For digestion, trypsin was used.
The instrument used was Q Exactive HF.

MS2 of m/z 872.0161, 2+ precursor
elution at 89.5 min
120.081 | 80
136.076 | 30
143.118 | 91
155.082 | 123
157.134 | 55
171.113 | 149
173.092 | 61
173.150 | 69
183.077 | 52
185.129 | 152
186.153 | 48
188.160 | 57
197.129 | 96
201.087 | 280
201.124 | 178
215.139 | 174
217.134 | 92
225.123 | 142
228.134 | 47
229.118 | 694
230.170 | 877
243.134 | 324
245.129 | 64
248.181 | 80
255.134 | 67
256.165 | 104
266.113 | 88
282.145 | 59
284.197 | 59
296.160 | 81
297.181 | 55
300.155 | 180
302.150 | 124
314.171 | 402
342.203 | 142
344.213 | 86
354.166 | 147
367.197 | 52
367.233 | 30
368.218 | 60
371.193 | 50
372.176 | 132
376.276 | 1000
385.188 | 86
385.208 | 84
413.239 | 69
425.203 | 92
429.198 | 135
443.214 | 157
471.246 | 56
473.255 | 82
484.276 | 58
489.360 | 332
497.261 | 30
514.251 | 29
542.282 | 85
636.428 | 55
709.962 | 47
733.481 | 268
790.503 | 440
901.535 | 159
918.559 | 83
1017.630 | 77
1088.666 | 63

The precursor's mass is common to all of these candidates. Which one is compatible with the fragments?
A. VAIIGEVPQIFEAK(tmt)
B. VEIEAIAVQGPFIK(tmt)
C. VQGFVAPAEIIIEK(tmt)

Pick B, VEIEAIAVQGPFIK(tmt). How many b and y ions does each candidate match? 3 for A, 12 for B and 2 for C.

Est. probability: 99%
Labelled peaks:
ion	m/z
y1	376.28
y2	489.36
y3	636.43
y4	733.48
y5	790.50
y6	918.56
y7	1017.63
y8	1088.67
b2	229.12
b3	342.20
b4	471.25
b5	542.28
y6-NH3	901.54
a2	201.12
int AIA	256.17
int IAV	284.20
int IEA-H2O	296.16
int GPF	302.15
int IEA	314.17
int EIE-H2O	354.17
int EIE	372.18
int EAIA	385.21
int EIEA	443.21
imm. F	120.08
intact tag	230.17